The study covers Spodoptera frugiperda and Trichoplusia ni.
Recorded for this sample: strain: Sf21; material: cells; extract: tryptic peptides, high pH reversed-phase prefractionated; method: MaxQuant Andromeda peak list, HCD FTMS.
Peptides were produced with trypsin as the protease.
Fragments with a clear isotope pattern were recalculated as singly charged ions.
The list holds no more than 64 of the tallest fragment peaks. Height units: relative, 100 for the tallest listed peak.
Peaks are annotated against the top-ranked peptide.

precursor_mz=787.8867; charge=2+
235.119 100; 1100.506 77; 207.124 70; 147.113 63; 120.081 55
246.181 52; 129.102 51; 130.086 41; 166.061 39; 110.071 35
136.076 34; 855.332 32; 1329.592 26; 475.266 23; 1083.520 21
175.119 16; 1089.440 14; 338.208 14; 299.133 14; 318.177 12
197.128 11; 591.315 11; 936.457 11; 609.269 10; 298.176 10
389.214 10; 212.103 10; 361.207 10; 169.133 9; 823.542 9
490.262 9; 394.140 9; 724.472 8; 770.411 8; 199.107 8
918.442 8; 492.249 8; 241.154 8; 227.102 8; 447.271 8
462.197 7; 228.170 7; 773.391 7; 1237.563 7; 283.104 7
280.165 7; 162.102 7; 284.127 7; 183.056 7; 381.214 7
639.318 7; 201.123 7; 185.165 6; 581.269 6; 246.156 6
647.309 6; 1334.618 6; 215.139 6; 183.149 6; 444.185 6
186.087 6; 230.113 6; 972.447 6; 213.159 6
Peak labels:
ion	m/z
y1 +K	147.113
y2 +V	246.181
y3 +D	361.207
y4 +M	492.249
y5 +F	639.318
y9	1100.506
y10 +H	1237.563
y11 +P	1334.618
b2 +(+27.99)-LV	241.154
b3 +P	338.208
b4 +H	475.266
b7 +PNS	773.391
b8 +Y	936.457
b9 +F	1083.520
b11 +MD	1329.592
y1-H2O	129.102
y1-NH3	130.086
y2-H2O	228.170
b8-H2O	918.442
a2	213.159
a4	447.271
VP-CO internal	169.133
VP internal	197.128
PH-CO internal	207.124
PN internal	212.103
PH internal	235.119
PNS internal	299.133
FMD internal	394.140
PNSY internal	462.197
PNSYF internal	609.269
immonium H	110.071
immonium F	120.081
immonium Y	136.076
Sequence: (+27.99)-LVPHPNSYFMDVK
Confidence: probable, 85%
Monoisotopic mass: 1573.7599 Da; Precursor error: -0.7 ppm; Backbone bonds with an ion: 9 of 12; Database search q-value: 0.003; Source protein: 40S ribosomal protein S27 (LOC118278112, Q962Q3); Location: 24-36; Precursor neutral mass: 1573.759 Da; Order not shown by the fragments: L1-V2, P5-S7